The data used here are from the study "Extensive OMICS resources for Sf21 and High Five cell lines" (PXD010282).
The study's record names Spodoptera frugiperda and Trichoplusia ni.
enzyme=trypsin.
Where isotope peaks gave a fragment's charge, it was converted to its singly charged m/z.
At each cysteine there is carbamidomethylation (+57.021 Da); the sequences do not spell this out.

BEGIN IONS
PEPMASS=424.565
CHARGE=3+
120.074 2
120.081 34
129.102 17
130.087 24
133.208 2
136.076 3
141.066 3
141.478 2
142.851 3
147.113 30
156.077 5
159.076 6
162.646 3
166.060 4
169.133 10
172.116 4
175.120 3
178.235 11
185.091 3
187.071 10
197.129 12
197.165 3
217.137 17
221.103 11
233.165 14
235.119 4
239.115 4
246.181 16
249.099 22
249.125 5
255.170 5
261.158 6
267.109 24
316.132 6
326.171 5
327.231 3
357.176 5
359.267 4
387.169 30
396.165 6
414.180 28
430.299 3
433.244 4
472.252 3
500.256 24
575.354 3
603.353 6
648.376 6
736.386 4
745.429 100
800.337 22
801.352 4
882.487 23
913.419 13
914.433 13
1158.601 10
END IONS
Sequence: LFEHPSMAIVK
Confidence in the match: very strong, 99%
Modified residues: none
Chemical formula: C59H94N14O15S
Matched intensity: 70%
Backbone bonds with an ion: 9 of 10
Observed mass: 1270.673 Da
Ions assigned: imm. F (120.081), y(1)-H2O (129.102), y(1)-NH3 (130.087), y(1) (147.113), internal PS (185.091), a(2) (233.165), internal HP (235.119), internal EH-CO (239.115), y(2) (246.181), internal EH-H2O (249.099), b(2) (261.158), internal EH (267.109), internal PSM (316.132), y(3) (359.267), internal PSMA (387.169), internal FEH-H2O (396.165), internal FEH (414.180), y(4) (430.299), internal PSMAI (500.256), y(6) (648.376), y(7) (745.429), y(8) (882.487), b(8) (913.419), y(10) (1158.601)